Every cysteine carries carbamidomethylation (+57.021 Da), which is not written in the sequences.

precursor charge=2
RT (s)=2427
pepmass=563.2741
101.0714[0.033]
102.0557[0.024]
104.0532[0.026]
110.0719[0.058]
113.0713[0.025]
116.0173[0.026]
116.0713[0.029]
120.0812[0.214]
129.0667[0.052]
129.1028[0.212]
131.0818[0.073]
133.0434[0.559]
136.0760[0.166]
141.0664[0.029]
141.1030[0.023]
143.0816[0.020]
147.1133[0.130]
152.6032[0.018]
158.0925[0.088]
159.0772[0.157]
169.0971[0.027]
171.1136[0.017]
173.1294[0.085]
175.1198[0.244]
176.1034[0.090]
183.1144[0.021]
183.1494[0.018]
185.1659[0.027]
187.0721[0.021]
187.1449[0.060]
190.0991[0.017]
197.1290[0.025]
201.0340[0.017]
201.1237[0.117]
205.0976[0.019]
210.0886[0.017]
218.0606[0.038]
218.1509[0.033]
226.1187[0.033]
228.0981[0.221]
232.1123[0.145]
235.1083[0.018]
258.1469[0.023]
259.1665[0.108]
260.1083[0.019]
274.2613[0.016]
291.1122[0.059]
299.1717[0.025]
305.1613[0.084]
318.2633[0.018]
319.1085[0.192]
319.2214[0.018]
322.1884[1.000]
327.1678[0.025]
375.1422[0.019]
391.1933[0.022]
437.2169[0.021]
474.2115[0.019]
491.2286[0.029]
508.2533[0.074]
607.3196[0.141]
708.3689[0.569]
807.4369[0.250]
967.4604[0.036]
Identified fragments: 175.12 y1; 322.19 y2; 437.22 y3; 508.25 y4; 607.32 y5; 708.37 y6; 807.44 y7; 967.46 y8; 159.08 b2; 319.11 b3; 158.09 y1-NH3; 305.16 y2-NH3; 491.23 y4-NH3; 141.07 b2-H2O; 131.08 a2; 291.11 a3; 171.11 internal VA; 173.13 internal VT-CO; 183.11 internal VT-H2O; 187.07 internal AD; 201.12 internal VT; 218.06 internal GC; 232.11 internal CV-CO; 260.11 internal CV; 120.08 Imm-F; 133.04 Imm-C(cam)
Ranked matches:
#1 TGCVTVADFR [near certain]
Modifications: only the fixed ones | Elemental formula: C47H76N14O16S | Precursor mass error: +4.6 ppm | Bonds covered: 8 of 9 | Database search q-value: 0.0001 | Source protein: Anhydro-N-acetylmuramic acid kinase (anmK, A0AA87TFQ5) | Observed mass: 1124.534 Da | Order not fixed by the main ion series: T1-G2

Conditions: Recorded for this sample: organism: Treponema sp. T19; material: cell pellet. Proteolytic enzyme: trypsin. The experiment used Q Exactive as its mass spectrometer.